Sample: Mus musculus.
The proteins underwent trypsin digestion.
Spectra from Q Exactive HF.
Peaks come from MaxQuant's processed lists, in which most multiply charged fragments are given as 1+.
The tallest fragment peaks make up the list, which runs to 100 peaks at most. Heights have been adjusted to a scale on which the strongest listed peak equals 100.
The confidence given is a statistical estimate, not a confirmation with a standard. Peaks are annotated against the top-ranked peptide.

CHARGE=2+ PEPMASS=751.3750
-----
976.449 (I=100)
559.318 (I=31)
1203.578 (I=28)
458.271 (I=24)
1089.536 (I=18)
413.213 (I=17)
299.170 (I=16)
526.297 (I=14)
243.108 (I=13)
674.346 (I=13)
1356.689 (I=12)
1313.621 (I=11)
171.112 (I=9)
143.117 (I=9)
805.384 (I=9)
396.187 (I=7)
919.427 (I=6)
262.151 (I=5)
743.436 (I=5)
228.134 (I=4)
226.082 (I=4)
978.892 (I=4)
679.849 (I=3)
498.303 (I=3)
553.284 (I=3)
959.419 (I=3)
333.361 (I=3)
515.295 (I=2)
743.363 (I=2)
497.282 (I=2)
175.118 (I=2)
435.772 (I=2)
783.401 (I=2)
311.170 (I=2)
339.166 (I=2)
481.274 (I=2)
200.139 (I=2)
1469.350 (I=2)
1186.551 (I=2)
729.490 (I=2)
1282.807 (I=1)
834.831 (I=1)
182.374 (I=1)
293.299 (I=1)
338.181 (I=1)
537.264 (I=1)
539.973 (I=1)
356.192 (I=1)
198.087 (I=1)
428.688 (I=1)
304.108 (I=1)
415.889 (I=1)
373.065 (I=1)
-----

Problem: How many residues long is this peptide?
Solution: Residue count: 14.

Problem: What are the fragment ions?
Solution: 143.117 -> a2, 171.112 -> b2, 175.118 -> y1, 200.139 -> int(VQ-28), 228.134 -> int(VQ), 243.108 -> int(QN), 262.151 -> y2, 299.170 -> b3, 356.192 -> int(QNI), 396.187 -> b4-17, 413.213 -> b4, 458.271 -> y4, 498.303 -> a5, 526.297 -> b5, 559.318 -> y5, 674.346 -> y6, 805.384 -> y7, 919.427 -> y8, 959.419 -> y9-17, 976.449 -> y9, 1089.536 -> y10, 1186.551 -> y11-17, 1203.578 -> y11, 1313.621 -> y12-18

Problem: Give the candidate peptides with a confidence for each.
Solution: AVQNIGNMDTPVSR
Certainty: 99%